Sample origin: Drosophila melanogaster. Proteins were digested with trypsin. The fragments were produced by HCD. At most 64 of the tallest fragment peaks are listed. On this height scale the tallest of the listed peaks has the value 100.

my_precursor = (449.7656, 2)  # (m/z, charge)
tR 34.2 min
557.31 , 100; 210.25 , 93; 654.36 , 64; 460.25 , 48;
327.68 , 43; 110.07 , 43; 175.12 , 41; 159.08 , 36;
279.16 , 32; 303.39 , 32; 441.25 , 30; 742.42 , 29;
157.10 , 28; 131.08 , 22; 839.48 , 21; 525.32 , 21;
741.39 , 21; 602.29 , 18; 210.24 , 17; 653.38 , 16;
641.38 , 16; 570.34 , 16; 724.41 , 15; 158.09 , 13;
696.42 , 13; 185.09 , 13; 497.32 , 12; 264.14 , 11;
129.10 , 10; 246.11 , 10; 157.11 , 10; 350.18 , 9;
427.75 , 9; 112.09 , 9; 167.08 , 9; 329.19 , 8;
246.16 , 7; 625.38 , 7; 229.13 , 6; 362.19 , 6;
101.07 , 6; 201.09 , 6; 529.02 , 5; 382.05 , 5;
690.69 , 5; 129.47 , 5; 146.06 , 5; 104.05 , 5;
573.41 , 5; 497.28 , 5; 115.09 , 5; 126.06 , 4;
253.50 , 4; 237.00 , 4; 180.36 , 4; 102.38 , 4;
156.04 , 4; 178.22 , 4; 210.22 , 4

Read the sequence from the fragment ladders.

Precursor m/z 449.7656 at 2+ works out to 897.517 Da neutral mass.

The y ladder begins at 19.018 (water plus a proton) and is read from the C-terminus:
y1 175.12: +156.10 = R
y2 246.16: +71.04 = A
y ion 570.34: +324.18 = residues not identified by this step
y ion 641.38: +71.04 = A
y ion 742.42: +101.04 = T
From the final y ion to the full peptide (MH+): 156.10 = R

b ions: N-terminus first, starting mass one proton (1.007):
b ion 329.19: +328.18 = residues not identified by this step
b ion 525.32: +196.13 = perhaps P + V (order unknown)
b ion 653.38: +128.06 = Q
b ion 724.41: +71.03 = A
MH+ minus water minus the last b ion: 156.10 = R

That gives RTA{196.13}QAR; these steps do not settle the rest.

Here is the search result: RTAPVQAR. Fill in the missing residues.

Gap 196.13 -> PV (196.121)
Whole peptide: calculated 897.514 Da, measured 897.517.

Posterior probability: 0.99
What each peak is: {"175.12": "y1 +R", "246.16": "y2 +A", "570.34": "y5 +PVQ", "641.38": "y6 +A", "742.42": "y7 +T", "329.19": "b3 +RTA", "525.32": "b5 +PV", "653.38": "b6 +Q", "724.41": "b7 +A", "157.11": "y1-H2O", "158.09": "y1-NH3", "229.13": "y2-NH3", "497.32": "a5", "625.38": "a6", "696.42": "a7", "441.25": "p-NH3²⁺", "101.07": "Imm-Q", "112.09": "Imm-R-NH3"}
Another precursor seems to contribute: SASPPPSTR, 2+, precursor 450.23. Ions: b2 159.08, b3 246.11, y4 460.25, y5 557.31, y6 654.36, y7 741.39